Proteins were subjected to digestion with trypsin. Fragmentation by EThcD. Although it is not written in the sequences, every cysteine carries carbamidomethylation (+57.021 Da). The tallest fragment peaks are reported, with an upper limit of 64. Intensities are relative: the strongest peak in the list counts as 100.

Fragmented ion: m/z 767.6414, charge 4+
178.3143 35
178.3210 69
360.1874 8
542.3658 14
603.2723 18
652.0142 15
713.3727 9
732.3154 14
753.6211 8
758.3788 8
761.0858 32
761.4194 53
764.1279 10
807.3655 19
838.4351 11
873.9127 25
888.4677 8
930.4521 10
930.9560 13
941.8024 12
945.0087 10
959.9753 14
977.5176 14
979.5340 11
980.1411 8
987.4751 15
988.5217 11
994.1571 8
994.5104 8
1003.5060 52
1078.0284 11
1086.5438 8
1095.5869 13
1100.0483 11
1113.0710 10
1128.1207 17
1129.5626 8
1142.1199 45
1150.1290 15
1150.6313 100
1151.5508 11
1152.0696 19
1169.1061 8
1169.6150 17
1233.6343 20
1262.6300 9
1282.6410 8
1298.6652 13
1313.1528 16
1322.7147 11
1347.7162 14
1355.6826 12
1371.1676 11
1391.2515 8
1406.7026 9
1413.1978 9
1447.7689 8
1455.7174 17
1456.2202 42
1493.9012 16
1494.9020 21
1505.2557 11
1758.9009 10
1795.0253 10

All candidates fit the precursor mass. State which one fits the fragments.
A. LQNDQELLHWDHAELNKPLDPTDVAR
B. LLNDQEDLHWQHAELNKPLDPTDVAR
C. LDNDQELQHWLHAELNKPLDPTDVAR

C, namely LDNDQELQHWLHAELNKPLDPTDVAR. Matched b, y, c and z ion counts: 11 for A, 12 for B and 17 for C.

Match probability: 90%
Explained peaks: 360.1874 c3, 603.2723 c5, 732.3154 c6, 838.4351 y15^2, 873.9127 c14^2, 930.4521 c15^2, 930.9560 c15^2 iso1, 941.8024 z24^3, 980.1411 z25^3, 987.4751 c16^2, 1095.5869 z10, 1100.0483 c18^2, 1169.1061 z20^2, 1169.6150 z20^2 iso1, 1233.6343 z21^2, 1262.6300 c21^2, 1313.1528 c22^2, 1322.7147 z12, 1455.7174 c25^2, 1456.2202 c25^2 iso1